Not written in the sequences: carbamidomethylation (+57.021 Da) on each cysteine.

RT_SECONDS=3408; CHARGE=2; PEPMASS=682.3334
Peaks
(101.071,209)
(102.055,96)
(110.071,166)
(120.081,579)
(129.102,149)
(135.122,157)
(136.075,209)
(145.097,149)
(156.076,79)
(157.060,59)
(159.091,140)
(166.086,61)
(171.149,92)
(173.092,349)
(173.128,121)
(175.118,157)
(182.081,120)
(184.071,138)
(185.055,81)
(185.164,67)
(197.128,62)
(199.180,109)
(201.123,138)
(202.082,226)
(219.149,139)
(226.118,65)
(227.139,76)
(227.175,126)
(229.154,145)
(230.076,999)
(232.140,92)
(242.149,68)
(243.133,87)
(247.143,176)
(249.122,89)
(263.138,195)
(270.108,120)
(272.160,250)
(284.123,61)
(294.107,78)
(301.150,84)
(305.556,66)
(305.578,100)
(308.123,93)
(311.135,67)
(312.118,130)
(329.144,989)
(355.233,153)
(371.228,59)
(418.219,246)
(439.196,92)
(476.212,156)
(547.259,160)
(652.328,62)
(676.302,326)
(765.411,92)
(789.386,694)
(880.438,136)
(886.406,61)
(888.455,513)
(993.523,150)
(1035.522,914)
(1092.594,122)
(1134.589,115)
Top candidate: NDVFVIEEWGR [confident, 99%]
Modifications: none
Formula: C62H90N16O19
Mass error: -3.3 ppm
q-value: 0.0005
From protein: Peroxiredoxin-5, mitochondrial (Prdx5, P99029)
Location: 125-135
Species: Mus musculus
Neutral mass: 1362.652 Da
Order not shown by the fragments: N1-D2
Assignments: immonium E = 102.055; immonium F = 120.081; immonium W = 159.091; y1 = 175.118; a2 = 202.082; int. VF-CO = 219.149; b2 = 230.076; y2 = 232.140; int. IE = 243.133; int. VF = 247.143; a3 = 301.150; b3-H2O = 311.135; b3-NH3 = 312.118; b3 = 329.144; y3 = 418.219; b4 = 476.212; y4 = 547.259; y5 = 676.302; y6 = 789.386; y7 = 888.455; y8 = 1035.522; y9 = 1134.589

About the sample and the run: Taxonomy: Mus musculus. Experimental condition: treatment: pulsed SILAC heavy lysine diet. Digestion protease: trypsin. Dissociation method: HCD.